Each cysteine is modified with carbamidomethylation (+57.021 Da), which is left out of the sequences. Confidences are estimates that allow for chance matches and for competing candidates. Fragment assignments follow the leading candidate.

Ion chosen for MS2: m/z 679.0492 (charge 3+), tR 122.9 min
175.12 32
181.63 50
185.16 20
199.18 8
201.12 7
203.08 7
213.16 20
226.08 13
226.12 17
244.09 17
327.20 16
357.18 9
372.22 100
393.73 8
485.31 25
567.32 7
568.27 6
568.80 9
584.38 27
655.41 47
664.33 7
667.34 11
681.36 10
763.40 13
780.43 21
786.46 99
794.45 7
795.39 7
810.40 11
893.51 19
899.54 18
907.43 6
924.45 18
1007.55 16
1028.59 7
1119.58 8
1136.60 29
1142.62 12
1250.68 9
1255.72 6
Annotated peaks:
- y3, 372.22
- y4, 485.31
- y5, 584.38
- y6, 655.41
- y7, 786.46
- y7^2, 393.73
- y8, 899.54
- y9, 1028.59
- y10, 1142.62
- y11, 1255.72
- b2, 213.16
- b3, 327.20
- b6, 667.34
- b7, 780.43
- b8, 893.51
- b9, 1007.55
- b10, 1136.60
- b7-NH3, 763.40
- a2, 185.16
- int. MA, 203.08
- int. PQ, 226.12
- int. DQ, 244.09
- int. DQL, 357.18
- int. PDQLL, 567.32
- int. PDQLLN, 681.36
Ranking:
- LVNPDQLLNEIMAVLPQK 99%
PTMs: none | Formula: C91H155N23O27S | Monoisotopic mass: 2034.1183 Da | Precursor error: +3.6 ppm | Explained intensity: 75% | Bonds covered: 12 of 17

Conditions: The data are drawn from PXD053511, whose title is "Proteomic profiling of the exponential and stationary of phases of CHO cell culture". organism=Cricetulus griseus. Conditions of this sample: strain: CHO-K1GS (non-antibody producing); material: cell pellet; medium: CD FortiCHO with 4 mM L-glutamine; treatment: cycloheximide before harvest; dose: 100 µg/ml for 5 min; time: 96 h (exponential phase). Protein cleavage by trypsin. Instrument = Orbitrap Eclipse; fragmentation = HCD.